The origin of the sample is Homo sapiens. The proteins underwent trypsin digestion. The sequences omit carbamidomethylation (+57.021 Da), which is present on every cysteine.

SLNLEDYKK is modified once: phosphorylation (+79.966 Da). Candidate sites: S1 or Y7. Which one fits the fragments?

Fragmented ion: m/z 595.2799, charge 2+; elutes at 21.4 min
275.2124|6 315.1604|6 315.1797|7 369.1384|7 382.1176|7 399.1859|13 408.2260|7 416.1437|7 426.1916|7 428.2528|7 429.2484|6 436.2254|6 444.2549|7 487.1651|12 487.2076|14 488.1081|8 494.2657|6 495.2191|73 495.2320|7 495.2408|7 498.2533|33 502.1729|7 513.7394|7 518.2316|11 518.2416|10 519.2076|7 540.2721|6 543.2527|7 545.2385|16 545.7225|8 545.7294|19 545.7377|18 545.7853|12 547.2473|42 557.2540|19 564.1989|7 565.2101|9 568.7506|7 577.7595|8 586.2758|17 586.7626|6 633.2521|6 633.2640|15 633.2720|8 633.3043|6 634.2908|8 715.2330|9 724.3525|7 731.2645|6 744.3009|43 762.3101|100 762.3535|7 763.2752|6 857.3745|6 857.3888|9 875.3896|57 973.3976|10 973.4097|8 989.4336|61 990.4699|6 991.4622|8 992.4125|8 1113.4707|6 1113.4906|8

Modification at Y7 explains y7^2+ at 495.2191, y5 at 762.3101 and y7 at 989.4336; modification at S1 does not. The modified residue is Y7: SLNLEDY[Phospho]KK.

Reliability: confident
Ion assignments:
mz,ion
275.2124,y2
315.1604,b3
428.2528,b4
488.1081,EDY[Phospho] internal
495.2191,y7^2+
518.2416,y3
540.2721,b5-NH3
543.2527,y8-NH3^2+
586.2758,precursor-H2O^2+
586.7626,precursor-NH3^2+
633.2640,y4
744.3009,y5-H2O
762.3101,y5
857.3745,y6-H2O
875.3896,y6
989.4336,y7